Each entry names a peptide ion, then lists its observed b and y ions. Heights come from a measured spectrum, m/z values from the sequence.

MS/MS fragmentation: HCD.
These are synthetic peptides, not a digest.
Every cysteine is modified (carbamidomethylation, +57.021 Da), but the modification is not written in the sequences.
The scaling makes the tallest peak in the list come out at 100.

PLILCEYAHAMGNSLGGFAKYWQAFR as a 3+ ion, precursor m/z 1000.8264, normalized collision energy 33
175.1190 12 = y(1)+
211.1441 100 = b(2)+
322.1874 6 = y(2)+
324.2282 50 = b(3)+
393.2245 7 = y(3)+
437.3122 10 = b(4)+
499.7640 4 = y(7)++
521.2831 9 = y(4)+
535.2825 3 = y(8)++
549.2761 5 = b(9)++
584.7946 6 = b(10)++
597.3429 4 = b(5)+
665.8382 6 = y(11)++
707.3624 21 = y(5)+
722.3802 4 = y(12)++
726.3855 3 = b(6)+
735.8470 2 = b(13)++
765.8962 3 = y(13)++
851.4285 4 = y(15)++
870.4257 37 = y(6)+
889.4488 5 = b(7)+
916.9487 7 = y(16)++
952.4672 11 = y(17)++
960.4859 6 = b(8)+
998.5207 18 = y(7)+
1020.9967 18 = y(18)++
1056.5153 10 = y(19)++
1069.5577 22 = y(8)+
1097.5448 4 = b(9)+
1138.0469 5 = y(20)++
1168.5819 6 = b(10)+
1202.5682 6 = y(21)++
1216.6262 5 = y(9)+
1273.6477 12 = y(10)+
1282.5835 18 = y(22)++
1299.6224 3 = b(11)+
1330.6691 42 = y(11)+
1339.1256 18 = y(23)++
1340.1460 15 = b(24)++
1395.6676 8 = y(24)++
1443.7532 9 = y(12)+
1530.7852 7 = y(13)+
1644.8281 3 = y(14)+
1701.8496 9 = y(15)+
1832.8901 5 = y(16)+
1903.9272 3 = y(17)+

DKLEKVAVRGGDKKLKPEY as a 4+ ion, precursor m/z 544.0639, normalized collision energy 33
182.0812 31 = y(1)+
244.1292 21 = b(2)+
311.1237 2 = y(2)+
357.2133 13 = b(3)+
389.2289 12 = y(6)++
408.1765 35 = y(3)+
453.2764 100 = y(7)++
466.2684 2 = b(13)+++
486.2558 7 = b(4)+
508.9667 13 = b(14)+++
520.6350 3 = y(14)+++
536.2715 10 = y(4)+
546.6614 4 = b(15)+++
563.3333 13 = y(15)+++
577.3380 17 = b(11)++
589.3597 5 = b(16)+++
606.3475 17 = y(16)+++
614.3508 4 = b(5)+
621.7107 1 = b(17)+++
634.8515 91 = b(12)++
644.0422 44 = y(17)+++
649.3555 18 = y(5)+
664.7249 15 = b(18)+++
695.3961 2 = y(12)++
698.8990 10 = b(13)++
713.4192 2 = b(6)+
730.9146 10 = y(13)++
777.4505 11 = y(6)+
780.4489 9 = y(14)++
784.4564 3 = b(7)+
819.4885 1 = b(15)++
844.4963 6 = y(15)++
883.5247 1 = b(8)+
909.0176 2 = y(16)++

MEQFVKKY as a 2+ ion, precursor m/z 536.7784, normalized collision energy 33
182.0812 56 = y(1)+
261.0904 100 = b(2)+
310.1761 92 = y(2)+
342.7076 3 = y(5)++
389.1489 71 = b(3)+
406.7369 17 = y(6)++
438.2711 86 = y(3)+
446.2415 5 = b(7)++
471.2582 32 = y(7)++
536.2173 29 = b(4)+
635.2858 12 = b(5)+
684.4079 66 = y(5)+
763.3807 2 = b(6)+
812.4665 53 = y(6)+
891.4757 8 = b(7)+
941.5091 44 = y(7)+

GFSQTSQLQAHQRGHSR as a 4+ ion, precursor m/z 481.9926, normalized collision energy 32
175.1190 10 = y(1)+
205.0972 26 = b(2)+
292.1292 5 = b(3)+
293.1548 2 = y(7)+++
316.8339 2 = y(8)+++
370.6992 9 = y(6)++
397.2148 7 = y(10)+++
439.2286 23 = y(7)++
439.9009 3 = y(11)+++
456.2314 5 = y(4)+
468.9116 19 = y(12)+++
474.7472 54 = y(8)++
490.5797 2 = b(13)+++
502.5942 22 = y(13)+++
538.7765 76 = y(9)++
545.2804 4 = y(14)+++
574.2911 6 = y(15)+++
595.3185 78 = y(10)++
623.3138 8 = y(16)+++
657.3153 3 = b(12)++
659.3478 70 = y(11)++
702.8638 66 = y(12)++
735.3658 3 = b(13)++
753.3876 100 = y(13)++
817.4169 2 = y(14)++

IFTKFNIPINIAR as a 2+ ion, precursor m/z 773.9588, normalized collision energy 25
175.1190 20 = y(1)+
593.3588 20 = y(10)++
643.8826 60 = y(11)++
683.4199 100 = y(6)+
864.4978 40 = b(7)+
910.5469 40 = y(8)+
1057.6152 60 = y(9)+